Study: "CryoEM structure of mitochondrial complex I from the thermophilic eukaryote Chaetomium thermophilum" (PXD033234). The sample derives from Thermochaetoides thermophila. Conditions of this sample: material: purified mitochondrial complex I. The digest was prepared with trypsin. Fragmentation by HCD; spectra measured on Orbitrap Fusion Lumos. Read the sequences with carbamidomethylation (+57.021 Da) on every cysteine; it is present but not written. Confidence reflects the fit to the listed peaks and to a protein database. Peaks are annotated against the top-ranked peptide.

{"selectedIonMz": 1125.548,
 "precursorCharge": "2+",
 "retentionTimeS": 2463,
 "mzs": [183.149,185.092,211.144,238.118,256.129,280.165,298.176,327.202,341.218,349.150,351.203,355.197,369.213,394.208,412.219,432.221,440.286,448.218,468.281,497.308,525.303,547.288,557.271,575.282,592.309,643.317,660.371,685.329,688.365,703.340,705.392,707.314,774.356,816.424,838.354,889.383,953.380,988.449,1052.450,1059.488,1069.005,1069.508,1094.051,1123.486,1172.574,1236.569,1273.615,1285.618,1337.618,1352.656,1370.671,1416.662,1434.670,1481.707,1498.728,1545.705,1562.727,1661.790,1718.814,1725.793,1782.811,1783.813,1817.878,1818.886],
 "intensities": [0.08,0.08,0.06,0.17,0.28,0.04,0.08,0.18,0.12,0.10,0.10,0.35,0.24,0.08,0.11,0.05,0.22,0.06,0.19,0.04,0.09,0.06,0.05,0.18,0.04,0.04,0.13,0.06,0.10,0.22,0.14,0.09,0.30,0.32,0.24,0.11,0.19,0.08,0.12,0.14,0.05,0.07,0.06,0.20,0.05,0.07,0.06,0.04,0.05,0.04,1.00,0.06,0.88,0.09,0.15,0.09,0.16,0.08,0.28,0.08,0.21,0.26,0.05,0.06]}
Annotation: 183.149 a2+; 185.092 internal PS; 211.144 b2+; 238.118 internal PSA-H2O; 256.129 internal PSA; 280.165 b3-H2O+; 298.176 b3+; 341.218 a4+; 349.150 internal GYQ; 351.203 b4-H2O+; 355.197 internal PSAV; 369.213 b4+; 412.219 internal PSAVG; 432.221 y3+; 440.286 a5+; 448.218 internal VGYQ; 468.281 b5+; 497.308 a6+; 525.303 b6+; 575.282 internal PSAVGY; 643.317 y6-CH4SO+; 660.371 a7+; 688.365 b7+; 707.314 y6+; 774.356 y7-CH4SO+; 816.424 b8+; 838.354 y7+; 889.383 y8-CH4SO+; 953.380 y8+; 988.449 y9-CH4SO+; 1052.450 y9+; 1059.488 y10-CH4SO+; 1069.005 y20++; 1069.508 y20++ 13C; 1123.486 y10+; 1172.574 y11-CH4SO+; 1236.569 y11+; 1273.615 y12-CH4SO+; 1337.618 y12+; 1370.671 y13-CH4SO+; 1416.662 y13-H2O+; 1434.670 y13+; 1498.728 y14-CH4SO+; 1545.705 y14-NH3+; 1562.727 y14+; 1661.790 y15-CH4SO+; 1718.814 y16-CH4SO+; 1725.793 y15+; 1782.811 y16+; 1783.813 y16+ 13C; 1817.878 y17-CH4SO+; 1818.886 b18+
Interpretation: IPSAVGYQPTLAVDMGAM[+15.9949]QER (95%)
Molecular formula: C96H156N26O32S2
Backbone bonds with an ion: 16 of 20
From protein: ATP synthase subunit beta (CTHT_0006240, G0RYC9)
Location: 317-337
Organism: Chaetomium thermophilum
Order taken from the database: G16-M18, Q19-R21